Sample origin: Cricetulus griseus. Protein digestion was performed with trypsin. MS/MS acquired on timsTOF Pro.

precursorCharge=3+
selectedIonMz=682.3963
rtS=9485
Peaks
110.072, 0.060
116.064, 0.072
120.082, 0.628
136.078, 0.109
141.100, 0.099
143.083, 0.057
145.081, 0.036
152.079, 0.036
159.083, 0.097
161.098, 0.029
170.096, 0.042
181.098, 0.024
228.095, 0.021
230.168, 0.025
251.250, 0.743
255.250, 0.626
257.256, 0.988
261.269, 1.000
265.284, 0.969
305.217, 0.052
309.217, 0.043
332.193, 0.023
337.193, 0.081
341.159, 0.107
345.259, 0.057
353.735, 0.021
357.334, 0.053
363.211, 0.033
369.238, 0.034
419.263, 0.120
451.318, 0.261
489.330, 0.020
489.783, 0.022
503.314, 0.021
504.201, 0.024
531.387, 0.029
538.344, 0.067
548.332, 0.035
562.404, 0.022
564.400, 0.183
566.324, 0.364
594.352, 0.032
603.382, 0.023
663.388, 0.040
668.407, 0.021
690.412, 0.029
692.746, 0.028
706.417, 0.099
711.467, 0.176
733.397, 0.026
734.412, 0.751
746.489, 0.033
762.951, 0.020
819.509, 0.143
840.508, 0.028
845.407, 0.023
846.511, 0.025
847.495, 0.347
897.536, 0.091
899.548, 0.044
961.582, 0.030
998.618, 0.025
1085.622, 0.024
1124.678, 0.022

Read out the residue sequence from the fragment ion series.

Since the precursor at m/z 682.3963 has charge 3+, its neutral mass is 2044.167 Da.

y ladder, read from the C-terminal end, beginning with water plus a proton (19.018):
y1 451.318: +432.300 = K(+304.21)
y2 564.400: +113.082 = L/I
y3 711.467: +147.067 = F
y4 840.508: +129.041 = E
y5 897.536: +57.028 = G
y7 1085.622: +188.086 = a gap consistent with S + T
Difference between MH+ and the last y ion: 959.55 = an unread stretch

b ladder (N-terminus first), start = proton (1.007):
b1 419.263: +418.256 = N with the terminal +304.21
b2 566.324: +147.061 = F
b3 663.388: +97.064 = P
b4 734.412: +71.024 = A
b5 847.495: +113.083 = L/I

Given the precursor mass, the b ion at 847.495 and the y ion at 1085.622 break bonds that are 113.06 apart: L/I

What the steps support is (+304.21)-NFPALL[188.086 Da]GEFLK(+304.21); they leave the rest open. Read L as L or I.

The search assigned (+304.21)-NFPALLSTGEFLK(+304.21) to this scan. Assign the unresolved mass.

ST accounts for the 188.086 gap (calc. 188.080).
Its calculated mass is 2044.185 Da, and the precursor gives 2044.167.

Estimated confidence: probable, 90%
Ion assignments: imm(F) at 120.082, b1 at 419.263, y1 at 451.318, y2 at 564.400, b2 at 566.324, b3 at 663.388, a4 at 706.417, y3 at 711.467, b4 at 734.412, y4 at 840.508, b5 at 847.495, y5 at 897.536, y7 at 1085.622